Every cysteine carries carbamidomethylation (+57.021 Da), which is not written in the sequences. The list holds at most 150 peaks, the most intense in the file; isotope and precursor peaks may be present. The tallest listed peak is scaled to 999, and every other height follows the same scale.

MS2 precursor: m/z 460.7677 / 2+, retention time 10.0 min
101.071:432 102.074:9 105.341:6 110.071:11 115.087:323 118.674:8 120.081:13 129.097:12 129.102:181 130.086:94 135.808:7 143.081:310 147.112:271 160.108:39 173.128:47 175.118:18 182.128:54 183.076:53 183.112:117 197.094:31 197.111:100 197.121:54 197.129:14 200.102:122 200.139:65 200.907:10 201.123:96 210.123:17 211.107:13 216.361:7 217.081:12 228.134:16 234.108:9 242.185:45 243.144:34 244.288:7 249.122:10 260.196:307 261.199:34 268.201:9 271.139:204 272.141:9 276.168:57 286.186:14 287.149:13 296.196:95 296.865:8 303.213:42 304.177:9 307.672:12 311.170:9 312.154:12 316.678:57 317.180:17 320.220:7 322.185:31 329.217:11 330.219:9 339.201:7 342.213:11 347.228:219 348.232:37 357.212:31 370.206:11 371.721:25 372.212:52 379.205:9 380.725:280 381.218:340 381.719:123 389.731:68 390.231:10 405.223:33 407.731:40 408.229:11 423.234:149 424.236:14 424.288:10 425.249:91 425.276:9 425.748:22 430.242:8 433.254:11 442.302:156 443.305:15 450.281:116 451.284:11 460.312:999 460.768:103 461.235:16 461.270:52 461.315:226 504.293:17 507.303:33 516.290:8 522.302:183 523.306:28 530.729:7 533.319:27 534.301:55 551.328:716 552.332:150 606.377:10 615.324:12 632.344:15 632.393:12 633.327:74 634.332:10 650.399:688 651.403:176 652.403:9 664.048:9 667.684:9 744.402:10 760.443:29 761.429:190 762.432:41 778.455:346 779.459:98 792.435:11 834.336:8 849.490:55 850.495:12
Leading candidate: AAQVTFRK (very high)
Mods: none
Chemical formula: C41H69N13O11
Calculated mass: 919.5240 Da
Error: -3.4 ppm
Bonds covered: 7 of 7
Protein: Coiled-coil domain-containing protein 137 (CCDC137, Q6PK04)
Neutral mass: 919.521 Da
Residues the ladder does not order: none
Peaks accounted for: 101.071 [imm. Q] | 102.074 [imm. Q+i] | 115.087 [a2] | 120.081 [imm. F] | 129.102 [y1-18] | 130.086 [y1-17] | 143.081 [b2] | 147.112 [y1] | 173.128 [internal VT-28] | 183.112 [internal VT-18] | 200.102 [internal AQ] | 200.139 [internal QV-28] | 201.123 [internal VT] | 228.134 [internal QV] | 243.144 [a3] | 249.122 [internal TF] | 271.139 [b3] | 272.141 [b3+i] | 276.168 [y4^2] | 286.186 [y2-17] | 303.213 [y2] | 304.177 [internal FR] | 342.213 [a4] | 370.206 [b4] | 379.205 [b7-17^2] | 380.725 [y6-18^2] | 381.218 [y6-17^2] | 381.719 [y6-17^2+i] | 389.731 [y6^2] | 390.231 [y6^2+i] | 405.223 [internal TFR] | 425.249 [y7^2] | 425.748 [y7^2+i] | 433.254 [y3-17] | 450.281 [y3] | 451.284 [y3+i] | 460.768 [precursor^2] | 461.270 [precursor^2+i] | 504.293 [internal VTFR] | 533.319 [y4-18] | 534.301 [y4-17] | 551.328 [y4] | 552.332 [y4+i] | 650.399 [y5] | 651.403 [y5+i] | 652.403 [y5+2i] | 760.443 [y6-18] | 761.429 [y6-17] | 762.432 [y6-17+i] | 778.455 [y6] | 779.459 [y6+i] | 849.490 [y7] | 850.495 [y7+i]

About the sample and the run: Sample origin: Homo sapiens. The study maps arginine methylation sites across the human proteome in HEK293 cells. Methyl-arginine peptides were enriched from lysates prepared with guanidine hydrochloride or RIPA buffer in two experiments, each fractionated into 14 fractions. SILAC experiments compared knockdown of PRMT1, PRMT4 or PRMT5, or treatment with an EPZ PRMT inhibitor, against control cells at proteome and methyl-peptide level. Conditions of this sample: strain: HEK293; material: cells; extract: total proteome; method: SILAC labelling; fraction: 03. Digestion protease: trypsin. Fragmented by HCD.